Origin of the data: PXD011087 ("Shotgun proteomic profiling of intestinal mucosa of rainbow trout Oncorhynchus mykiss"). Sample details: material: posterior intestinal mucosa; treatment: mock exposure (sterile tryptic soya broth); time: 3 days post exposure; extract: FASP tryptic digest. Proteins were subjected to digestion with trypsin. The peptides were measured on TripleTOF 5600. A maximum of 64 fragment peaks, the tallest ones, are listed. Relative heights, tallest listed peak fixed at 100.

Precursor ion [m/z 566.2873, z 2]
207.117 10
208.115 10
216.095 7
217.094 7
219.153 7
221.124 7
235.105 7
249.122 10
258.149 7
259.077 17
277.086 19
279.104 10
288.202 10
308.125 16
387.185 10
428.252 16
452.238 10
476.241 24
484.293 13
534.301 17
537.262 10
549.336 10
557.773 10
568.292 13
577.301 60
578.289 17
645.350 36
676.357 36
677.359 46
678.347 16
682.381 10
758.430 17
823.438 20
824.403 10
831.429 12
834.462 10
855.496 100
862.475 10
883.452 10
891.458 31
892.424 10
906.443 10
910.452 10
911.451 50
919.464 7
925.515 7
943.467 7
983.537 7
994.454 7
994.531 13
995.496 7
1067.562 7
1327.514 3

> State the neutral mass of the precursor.
Multiplying (m/z − 1.00728) by 2 gives a neutral mass of 1130.560 Da.

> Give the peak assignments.
y2 +LR = 288.202; y5 +VEE = 645.350; y6 +I = 758.430; y7 +P = 855.496; y7++ = 428.252; b2 +M(+15.99)E = 277.086; b2-H2O = 259.077; precursor-NH3++ = 557.773

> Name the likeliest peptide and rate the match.
  M(+15.99)EPIVEELR, very likely

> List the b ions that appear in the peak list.
b2.